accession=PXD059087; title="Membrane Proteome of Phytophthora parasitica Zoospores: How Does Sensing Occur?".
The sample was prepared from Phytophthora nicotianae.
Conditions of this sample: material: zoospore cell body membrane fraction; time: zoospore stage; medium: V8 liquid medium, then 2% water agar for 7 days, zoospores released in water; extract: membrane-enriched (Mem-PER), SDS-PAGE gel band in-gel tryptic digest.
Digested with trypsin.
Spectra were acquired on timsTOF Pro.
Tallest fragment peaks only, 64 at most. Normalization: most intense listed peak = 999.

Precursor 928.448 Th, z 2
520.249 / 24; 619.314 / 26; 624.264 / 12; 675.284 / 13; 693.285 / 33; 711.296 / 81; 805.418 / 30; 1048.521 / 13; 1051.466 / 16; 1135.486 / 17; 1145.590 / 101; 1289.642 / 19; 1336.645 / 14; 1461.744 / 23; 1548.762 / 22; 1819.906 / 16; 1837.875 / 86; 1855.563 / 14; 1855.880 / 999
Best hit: SGYSATGSPGSVSVVGGSSGR
Reliability: good, 90%
PTMs: none
Molecular formula: C75H122N24O31
Intensity explained: 90%
Cleavages seen: 8 of 20
Observed mass: 1854.881 Da
Peak labels:
y(6): 520.249
y(7): 619.314
b(7): 624.264
b(8)-H2O: 693.285
b(8): 711.296
y(9): 805.418
b(12): 1051.466
y(13): 1145.590
y(15): 1289.642
b(15): 1336.645
y(17): 1461.744
y(18): 1548.762
precursor: 1855.880